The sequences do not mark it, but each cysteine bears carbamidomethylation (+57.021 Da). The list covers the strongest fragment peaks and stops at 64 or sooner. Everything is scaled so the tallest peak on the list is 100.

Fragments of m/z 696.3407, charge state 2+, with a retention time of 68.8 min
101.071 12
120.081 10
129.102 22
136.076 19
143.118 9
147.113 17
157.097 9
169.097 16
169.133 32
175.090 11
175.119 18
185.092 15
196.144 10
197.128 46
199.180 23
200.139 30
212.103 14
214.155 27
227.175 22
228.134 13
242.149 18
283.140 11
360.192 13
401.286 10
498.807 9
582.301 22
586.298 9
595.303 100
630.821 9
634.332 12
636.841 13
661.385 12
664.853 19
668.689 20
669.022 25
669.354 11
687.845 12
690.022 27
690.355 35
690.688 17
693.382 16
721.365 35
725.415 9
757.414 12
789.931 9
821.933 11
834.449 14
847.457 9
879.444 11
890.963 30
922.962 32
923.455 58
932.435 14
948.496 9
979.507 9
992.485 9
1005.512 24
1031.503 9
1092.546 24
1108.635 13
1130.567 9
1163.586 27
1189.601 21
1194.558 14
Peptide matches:
* MAPSGNLSSMLAGR - firm, 99%
From protein: TonB-dependent receptor (DWX27_06675, A0AAQ0RTM9); Position in protein: 132-145; Residues the ladder does not order: S9-G13
Peak assignments: 595.30 = y12++, 721.37 = y7, 1092.55 = y11, 1005.51 = y10, 1189.60 = y12, 242.15 = int. LAG, 175.12 = y1, 834.45 = y8, 634.33 = y6, 175.09 = a2, 586.30 = y12-H2O++, 948.50 = y9, 630.82 = y13++

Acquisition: Proteolysis was carried out with trypsin. Setup: Orbitrap Exploris 480, HCD.